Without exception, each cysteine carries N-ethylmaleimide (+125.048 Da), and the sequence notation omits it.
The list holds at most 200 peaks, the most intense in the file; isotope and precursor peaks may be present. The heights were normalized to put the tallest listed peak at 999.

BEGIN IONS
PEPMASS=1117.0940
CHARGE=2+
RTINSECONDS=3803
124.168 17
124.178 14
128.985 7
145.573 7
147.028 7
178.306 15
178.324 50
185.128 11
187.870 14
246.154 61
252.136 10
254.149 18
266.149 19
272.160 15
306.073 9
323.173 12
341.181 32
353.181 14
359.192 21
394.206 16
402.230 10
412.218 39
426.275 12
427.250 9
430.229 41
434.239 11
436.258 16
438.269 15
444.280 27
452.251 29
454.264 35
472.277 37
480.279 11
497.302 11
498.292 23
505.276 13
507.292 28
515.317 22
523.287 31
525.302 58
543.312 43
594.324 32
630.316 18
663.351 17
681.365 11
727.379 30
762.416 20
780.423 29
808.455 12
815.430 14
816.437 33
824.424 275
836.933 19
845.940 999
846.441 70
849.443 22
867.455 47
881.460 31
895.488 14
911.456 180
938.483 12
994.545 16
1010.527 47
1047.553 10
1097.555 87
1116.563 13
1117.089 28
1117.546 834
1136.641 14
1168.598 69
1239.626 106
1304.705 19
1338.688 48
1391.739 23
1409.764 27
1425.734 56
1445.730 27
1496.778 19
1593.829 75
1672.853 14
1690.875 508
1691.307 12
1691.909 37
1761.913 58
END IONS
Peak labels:
m/z 246.154: y2 +AR
m/z 630.316: y6
m/z 727.379: y7 +P
m/z 824.424: y8 +P
m/z 911.456: y9 +S
m/z 1010.527: y10 +V
m/z 1097.555: y11 +S
m/z 1168.598: y12 +A
m/z 1239.626: y13 +A
m/z 1338.688: y14 +V
m/z 1425.734: y15 +S
m/z 1496.778: y16 +A
m/z 1593.829: y17 +P
m/z 1690.875: y18 +P
m/z 845.940: y18 2+
m/z 1761.913: y19 +A
m/z 881.460: y19 2+
m/z 185.128: b2 +LA
m/z 272.160: b3 +S
m/z 359.192: b4 +S
m/z 472.277: b5 +L
m/z 543.312: b6 +A
m/z 808.455: b9 +PPA
m/z 895.488: b10 +S
m/z 994.545: b11 +V
m/z 1136.641: b13 +AA
m/z 1409.764: b16 +SVS
m/z 1672.853: y18-H2O
m/z 836.933: y18-H2O 2+
m/z 254.149: b3-H2O
m/z 341.181: b4-H2O
m/z 454.264: b5-H2O
m/z 525.302: b6-H2O
m/z 1304.705: b15-H2O
m/z 1391.739: b16-H2O
m/z 444.280: a5
m/z 515.317: a6
m/z 1117.089: parent 2+
m/z 266.149: int APP
m/z 353.181: int PPAS
m/z 452.251: int PPASV
m/z 523.287: int PPASVA
m/z 846.441: y18 2+ isotope
Best hit: LASSLAPPASVAASVSPPPTADAR
ID confidence: very high
Elemental formula: C97H161N27O33
Calculated mass: 2232.1750 Da
Explained intensity: 68%
Precursor neutral mass: 2232.173 Da

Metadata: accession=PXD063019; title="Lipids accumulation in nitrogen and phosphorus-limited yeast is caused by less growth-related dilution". The study covers Yarrowia lipolytica and Rhodotorula toruloides. The sample: strain: IFO0880; material: cells; method: label-free data-dependent acquisition, Orbitrap Fusion Lumos. Cleavage enzyme: trypsin. Fragmentation by HCD.